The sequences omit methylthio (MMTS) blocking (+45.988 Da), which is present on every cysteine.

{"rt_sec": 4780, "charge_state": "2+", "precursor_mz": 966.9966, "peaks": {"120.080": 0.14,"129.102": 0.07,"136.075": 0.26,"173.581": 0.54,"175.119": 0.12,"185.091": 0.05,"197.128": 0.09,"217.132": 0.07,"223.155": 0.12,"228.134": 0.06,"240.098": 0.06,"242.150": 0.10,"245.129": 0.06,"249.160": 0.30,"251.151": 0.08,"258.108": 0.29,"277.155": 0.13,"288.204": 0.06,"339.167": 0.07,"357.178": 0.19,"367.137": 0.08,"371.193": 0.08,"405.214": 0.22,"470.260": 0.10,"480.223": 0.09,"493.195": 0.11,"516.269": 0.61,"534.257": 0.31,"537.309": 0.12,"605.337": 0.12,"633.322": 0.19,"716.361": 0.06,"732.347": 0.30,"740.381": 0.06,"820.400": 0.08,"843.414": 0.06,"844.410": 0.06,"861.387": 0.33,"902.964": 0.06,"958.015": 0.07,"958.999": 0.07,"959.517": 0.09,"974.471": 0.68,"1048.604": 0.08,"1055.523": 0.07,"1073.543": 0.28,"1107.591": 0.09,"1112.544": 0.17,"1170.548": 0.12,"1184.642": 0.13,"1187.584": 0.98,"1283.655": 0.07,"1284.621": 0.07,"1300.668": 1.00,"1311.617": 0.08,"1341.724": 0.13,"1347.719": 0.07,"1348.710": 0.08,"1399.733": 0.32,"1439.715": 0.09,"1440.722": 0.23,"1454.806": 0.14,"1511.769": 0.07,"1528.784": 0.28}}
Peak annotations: 120.080 (immonium F) | 136.075 (immonium Y) | 175.119 (y(1)) | 228.134 (int. IN) | 240.098 (int. QE-H2O) | 242.150 (int. LQ) | 249.160 (a(2)) | 258.108 (int. QE) | 277.155 (b(2)) | 339.167 (int. QEV-H2O) | 357.178 (int. QEV) | 371.193 (int. LQE) | 405.214 (b(3)) | 470.260 (int. LQEV) | 516.269 (y(4)) | 534.257 (b(4)) | 633.322 (b(5)) | 732.347 (y(6)) | 820.400 (y(14)-NH3 2+) | 843.414 (b(7)-NH3) | 844.410 (b(7)-NH3 M+1) | 861.387 (y(7)) | 959.517 (b(8)) | 974.471 (y(8)) | 1055.523 (y(9)-H2O) | 1073.543 (y(9)) | 1170.548 (y(10)-NH3) | 1187.584 (y(10)) | 1283.655 (y(11)-NH3) | 1300.668 (y(11)) | 1399.733 (y(12)) | 1511.769 (y(13)-NH3) | 1528.784 (y(13))
Candidate: YLQEVINVLETDGHFR
ID confidence: secure
Alternative assignments: none found
Elemental formula: C87H133N23O27; Monoisotopic mass: 1931.9741 Da; Error: +2.3 ppm; Share of listed intensity explained: 71%; Bonds covered: 11 of 15; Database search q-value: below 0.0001; Taxon: Mus musculus; Neutral mass: 1931.979 Da; Order not fixed by the main ion series: Y1-L2, T11-D12, G13-F15
Likely also present: VPFCPMVGSEVYSTEIK (2+, m/z 966.45): 197.128 (b(2)) | 493.195 (b(4)) | 740.381 (y(6)) | 1112.544 (y(10)) | 1439.715 (y(13))

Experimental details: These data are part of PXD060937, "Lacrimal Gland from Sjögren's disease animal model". The sample was taken from Mus musculus. Recorded for this sample: material: lacrimal gland; strain: NOR/LtJ (NOD-derived); health: Sjögren's disease model (dry eye); time: 38 weeks of age; extract: urea lysate, S-Trap tryptic digest. Digestion of the proteins employed trypsin. The instrument was Orbitrap Fusion ETD, and the fragmentation method was HCD.